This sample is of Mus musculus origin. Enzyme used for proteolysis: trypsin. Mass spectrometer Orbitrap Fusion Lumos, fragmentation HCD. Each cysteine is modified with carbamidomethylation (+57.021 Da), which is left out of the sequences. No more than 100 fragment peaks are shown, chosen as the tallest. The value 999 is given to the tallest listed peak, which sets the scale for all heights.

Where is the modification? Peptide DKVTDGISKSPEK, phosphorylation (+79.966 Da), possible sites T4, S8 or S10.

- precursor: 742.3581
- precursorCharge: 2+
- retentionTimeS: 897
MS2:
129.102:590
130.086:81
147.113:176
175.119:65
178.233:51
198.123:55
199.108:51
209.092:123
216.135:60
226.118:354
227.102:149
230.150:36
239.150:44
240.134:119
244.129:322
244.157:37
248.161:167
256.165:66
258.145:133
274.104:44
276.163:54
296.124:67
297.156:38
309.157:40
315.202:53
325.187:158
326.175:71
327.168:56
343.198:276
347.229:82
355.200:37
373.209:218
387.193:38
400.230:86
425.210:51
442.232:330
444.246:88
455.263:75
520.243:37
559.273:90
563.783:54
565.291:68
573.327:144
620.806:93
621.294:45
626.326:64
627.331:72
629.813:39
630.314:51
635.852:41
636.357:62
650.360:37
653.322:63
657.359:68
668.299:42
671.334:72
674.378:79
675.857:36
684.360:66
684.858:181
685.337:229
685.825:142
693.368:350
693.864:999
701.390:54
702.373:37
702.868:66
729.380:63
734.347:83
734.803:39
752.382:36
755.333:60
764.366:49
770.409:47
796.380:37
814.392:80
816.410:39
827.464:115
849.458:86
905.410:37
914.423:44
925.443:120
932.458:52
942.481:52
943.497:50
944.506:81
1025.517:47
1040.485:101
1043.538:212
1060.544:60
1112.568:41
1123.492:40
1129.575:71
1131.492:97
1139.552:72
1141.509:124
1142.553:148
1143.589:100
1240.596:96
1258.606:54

There is a fit between y5+ at 668.299, b8+ at 816.410 and b9+ at 944.506 and S10, and none between y5+ at 668.299, b8+ at 816.410 and b9+ at 944.506 and S8. ion(s): b4+ at 444.246, b5+ at 559.273 and y8+ at 925.443 | fits: S10 | does not fit: T4. The site of modification is S10; the peptide is DKVTDGISKS[Phospho]PEK.

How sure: 99%
Explained peaks: y1-H2O+ at 129.10, b2-H2O+ at 226.12, parent-H3PO4++ at 693.37, y4-H3PO4+ at 442.23, b2+ at 244.13, b3+ at 343.20, y3+ at 373.21, y10-H3PO4+ at 1043.54, y1+ at 147.11, b3-H2O+ at 325.19, b2-NH3+ at 227.10, y2-H2O+ at 258.15, y10+ at 1141.51, y8+ at 925.44, y8-H3PO4+ at 827.46, y11+ at 1240.60, b5+ at 559.27, b4+ at 444.25, y1-NH3+ at 130.09, b9+ at 944.51, b3-NH3+ at 326.18, y6-H3PO4+ at 657.36, b7+ at 729.38, y12-H3PO4++ 13C at 636.36, a2+ at 216.14, y6+ at 755.33, a3+ at 315.20, y9-H3PO4+ at 942.48, int TDG at 274.10, y5+ at 668.30, y12-H3PO4++ at 635.85, y10-H2O+ at 1123.49, b8+ at 816.41, y3-H2O+ at 355.20